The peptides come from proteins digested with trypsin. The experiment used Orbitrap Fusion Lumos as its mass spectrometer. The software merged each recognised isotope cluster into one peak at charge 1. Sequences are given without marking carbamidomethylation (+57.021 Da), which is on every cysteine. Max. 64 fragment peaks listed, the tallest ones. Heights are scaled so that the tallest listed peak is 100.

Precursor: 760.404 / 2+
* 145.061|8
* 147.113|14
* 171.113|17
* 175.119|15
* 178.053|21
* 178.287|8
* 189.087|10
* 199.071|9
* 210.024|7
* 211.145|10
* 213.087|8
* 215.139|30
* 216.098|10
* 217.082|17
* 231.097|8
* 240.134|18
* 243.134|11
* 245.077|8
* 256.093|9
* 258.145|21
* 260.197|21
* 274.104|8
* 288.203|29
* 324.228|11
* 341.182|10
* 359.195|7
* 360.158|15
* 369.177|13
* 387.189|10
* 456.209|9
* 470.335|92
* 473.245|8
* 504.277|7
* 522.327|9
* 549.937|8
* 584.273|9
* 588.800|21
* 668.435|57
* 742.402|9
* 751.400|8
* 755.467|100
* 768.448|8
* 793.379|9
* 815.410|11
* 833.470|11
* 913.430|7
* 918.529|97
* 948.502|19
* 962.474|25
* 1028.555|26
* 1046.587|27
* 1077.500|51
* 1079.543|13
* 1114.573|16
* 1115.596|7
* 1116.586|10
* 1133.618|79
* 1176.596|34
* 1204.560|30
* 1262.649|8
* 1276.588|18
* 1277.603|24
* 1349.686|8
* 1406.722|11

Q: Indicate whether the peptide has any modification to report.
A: None.

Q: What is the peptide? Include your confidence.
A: LGSESQYSPTPLLK
Confidence: 0.99

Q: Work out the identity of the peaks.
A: 755.47: y7, 918.53: y8, 470.34: y4, 1133.62: y10, 668.44: y6, 1046.59: y9, 260.20: y2, 258.15: b3, 240.13: b3-H2O, 171.11: b2, 217.08: int. SE, 147.11: y1, 369.18: b4-H2O, 1406.72: y13, 324.23: int. PLL, 216.10: int. SQ, 1116.59: y10-NH3, 189.09: int. SE-CO, 387.19: b4, 211.15: int. PL, 456.21: b5-H2O, 522.33: int. PTPLL, 584.27: b6-H2O, 199.07: int. SE-H2O, 256.09: int. GSE-H2O, 274.10: int. GSE, 1349.69: y12, 145.06: int. GS, 751.40: precursor-H2O++, 359.20: a4

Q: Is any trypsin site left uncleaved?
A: No.

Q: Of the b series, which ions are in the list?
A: b2, b3 and b4.

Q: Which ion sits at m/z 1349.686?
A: m/z 1349.686 is assigned as y12, that is, the last 12 residues (SESQYSPTPLLK), charge 1+.